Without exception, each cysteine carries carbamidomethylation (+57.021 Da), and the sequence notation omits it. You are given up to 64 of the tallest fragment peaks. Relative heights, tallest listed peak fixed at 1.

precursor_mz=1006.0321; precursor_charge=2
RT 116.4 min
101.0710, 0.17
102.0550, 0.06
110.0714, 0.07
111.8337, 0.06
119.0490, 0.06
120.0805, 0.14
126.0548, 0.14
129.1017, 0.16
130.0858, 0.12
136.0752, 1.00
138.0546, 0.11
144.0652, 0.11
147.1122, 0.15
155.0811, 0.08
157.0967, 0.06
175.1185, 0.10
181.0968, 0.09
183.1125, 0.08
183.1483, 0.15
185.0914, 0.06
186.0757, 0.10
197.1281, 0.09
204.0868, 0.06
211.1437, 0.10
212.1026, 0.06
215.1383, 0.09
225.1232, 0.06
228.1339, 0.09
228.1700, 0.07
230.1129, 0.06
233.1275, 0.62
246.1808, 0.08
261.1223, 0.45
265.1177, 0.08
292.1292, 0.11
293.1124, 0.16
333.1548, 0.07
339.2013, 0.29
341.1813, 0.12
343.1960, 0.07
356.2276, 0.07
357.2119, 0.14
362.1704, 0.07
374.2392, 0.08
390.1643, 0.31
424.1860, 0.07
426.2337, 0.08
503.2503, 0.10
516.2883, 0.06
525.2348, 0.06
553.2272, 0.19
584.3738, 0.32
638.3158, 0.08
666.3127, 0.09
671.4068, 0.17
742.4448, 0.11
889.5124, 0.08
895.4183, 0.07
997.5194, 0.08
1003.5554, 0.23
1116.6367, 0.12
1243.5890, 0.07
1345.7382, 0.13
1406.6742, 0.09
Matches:
1) YPYELTQINFASPLQVK - 0.99
PTMs: none; Monoisotopic mass: 2010.0462 Da; Precursor mass error: +1.7 ppm; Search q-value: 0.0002; From protein: BMA-SRP-2 (bma-srp-2, O18656); Residues: 147-163; Taxon: Brugia malayi; Precursor neutral mass: 2010.050 Da; Residues whose order the peaks leave open: Y1-P2, T6-Q7, P13-L14
What each peak is:
y1 147.1122
y2 246.1808
y3 374.2392
y5 584.3738
y6 671.4068
y7 742.4448
y8 889.5124
y9 1003.5554
y10 1116.6367
y12 1345.7382
b2 261.1223
b3 424.1860
b4 553.2272
b5 666.3127
b7 895.4183
y1-18 129.1017
y1-17 130.0858
y2-18 228.1700
y3-18 356.2276
y3-17 357.2119
a2 233.1275
a4 525.2348
a5 638.3158
prec-17^2 997.5194
internal SP-28 157.0967
internal PL-28 183.1483
internal SP 185.0914
internal LT-18 197.1281
internal PL 211.1437
internal TQ-18 212.1026
internal LT 215.1383
internal IN 228.1339
internal TQ 230.1129
internal YE-28 265.1177
internal YE 293.1124
internal NFA 333.1548
internal PLQ 339.2013
internal LTQ 343.1960
internal PYE 390.1643
internal SPLQ 426.2337
internal PYEL 503.2503
imm Q 101.0710
imm E 102.0550
imm F 120.0805
imm Y 136.0752

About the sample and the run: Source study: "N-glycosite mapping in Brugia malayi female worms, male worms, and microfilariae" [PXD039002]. The material is from Brugia malayi. Recorded for this sample: material: microfilariae; time: microfilariae; treatment: PNGase F deglycosylation in 18O water; extract: total tryptic peptides (no enrichment). The peptides come from proteins digested with trypsin. The instrument was Q Exactive, and the fragmentation method was HCD.